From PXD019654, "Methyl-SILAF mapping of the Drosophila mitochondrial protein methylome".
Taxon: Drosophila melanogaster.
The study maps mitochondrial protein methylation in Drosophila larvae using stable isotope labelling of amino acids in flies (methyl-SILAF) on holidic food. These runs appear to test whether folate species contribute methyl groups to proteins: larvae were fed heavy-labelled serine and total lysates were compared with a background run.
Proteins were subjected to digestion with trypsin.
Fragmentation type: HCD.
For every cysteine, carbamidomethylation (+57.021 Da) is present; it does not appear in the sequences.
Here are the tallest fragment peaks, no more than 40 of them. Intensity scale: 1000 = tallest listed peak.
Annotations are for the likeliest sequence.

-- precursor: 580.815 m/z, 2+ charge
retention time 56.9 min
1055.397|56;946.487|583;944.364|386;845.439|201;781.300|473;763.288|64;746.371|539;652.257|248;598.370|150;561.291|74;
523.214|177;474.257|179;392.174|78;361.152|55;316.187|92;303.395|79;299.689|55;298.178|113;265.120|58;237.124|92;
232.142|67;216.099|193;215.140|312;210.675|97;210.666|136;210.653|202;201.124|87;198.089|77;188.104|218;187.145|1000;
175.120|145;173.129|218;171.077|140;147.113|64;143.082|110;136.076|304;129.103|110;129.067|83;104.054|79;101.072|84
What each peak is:
- 101.072: imm(Q)
- 129.103: y1-H2O
- 147.113: y1
- 173.129: int(TV-CO)
- 187.145: a2
- 201.124: int(TV)
- 215.140: b2
- 298.178: b3-H2O
- 316.187: b3
- 474.257: y4
- 561.291: y5
- 746.371: y7
- 845.439: y8
- 946.487: y9
Top hit: TITVGQSPTEK (prob. 0.99)
Modified residues: none; Backbone bonds with an ion: 6 of 10; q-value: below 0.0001; Measured neutral mass: 1159.615 Da
Looks chimeric with: NTYEEMCGR, charge 2, m/z 580.23; its peaks: y1 175.120, b2 216.099, y2 232.142, y3 392.174, y4 523.214, y5 652.257, y6 781.300, y7 944.364